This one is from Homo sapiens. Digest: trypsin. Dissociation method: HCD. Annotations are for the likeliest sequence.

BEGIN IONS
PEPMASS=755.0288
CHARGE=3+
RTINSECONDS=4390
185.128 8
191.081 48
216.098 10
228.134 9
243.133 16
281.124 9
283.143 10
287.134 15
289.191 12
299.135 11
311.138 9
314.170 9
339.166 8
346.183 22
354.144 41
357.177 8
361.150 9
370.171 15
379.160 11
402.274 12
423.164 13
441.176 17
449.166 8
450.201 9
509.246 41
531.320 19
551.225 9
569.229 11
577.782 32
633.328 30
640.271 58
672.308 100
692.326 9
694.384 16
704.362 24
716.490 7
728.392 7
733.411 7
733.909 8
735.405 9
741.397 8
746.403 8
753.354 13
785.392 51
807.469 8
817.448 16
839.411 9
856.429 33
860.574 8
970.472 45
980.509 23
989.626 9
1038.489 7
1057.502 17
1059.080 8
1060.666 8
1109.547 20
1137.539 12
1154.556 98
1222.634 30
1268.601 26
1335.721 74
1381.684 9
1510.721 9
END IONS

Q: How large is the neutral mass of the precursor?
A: 2262.065 Da, i.e. (m/z − 1.00728) × 3.

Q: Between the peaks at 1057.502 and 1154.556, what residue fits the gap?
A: That is a gap of 97.054, so it matches proline (P) (residue mass 97.053).

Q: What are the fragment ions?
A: 346.18 = y3 +GNR | 509.25 = y4 +Y | 672.31 = y5 +Y | 785.39 = y6 +I | 856.43 = y7 +A | 970.47 = y8 +N | 1057.50 = y9 +S | 1154.56 = y10 +P | 577.78 = y10 2+ | 1268.60 = y11 +N | 1381.68 = y12 +L | 1510.72 = y13 +E | 191.08 = b1 +[+43.0058]-F | 354.14 = b2 +Y | 441.18 = b3 +S | 569.23 = b4 +Q | 640.27 = b5 +A | 753.35 = b6 +I | 839.41 = y7-NH3 | 1137.54 = y10-NH3 | 423.16 = b3-H2O | 551.23 = b4-H2O | 185.13 = AI internal | 216.10 = SQ internal | 228.13 = LN internal | 243.13 = IE internal | 281.12 = NPS-H2O internal | 287.13 = SQA internal | 299.14 = NPS internal | 314.17 = AIE internal | 339.17 = ELN-H2O internal | 357.18 = ELN internal | 361.15 = YSQ-H2O internal | 370.17 = PSNA internal | 379.16 = YSQ internal | 450.20 = YSQA internal

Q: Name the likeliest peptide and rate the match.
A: {"[+43.0058]-FYSQAIELNPSNAIYYGNR": "99%"}

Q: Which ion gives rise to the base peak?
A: mz=672.308; ion=y5; description=the last 5 residues (YYGNR), charge 1+

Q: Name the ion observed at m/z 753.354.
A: m/z 753.354 is labelled b6, which refers to the first 6 residues (FYSQAI), charge 1+.

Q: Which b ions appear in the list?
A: b1, b2, b3, b4, b5 and b6.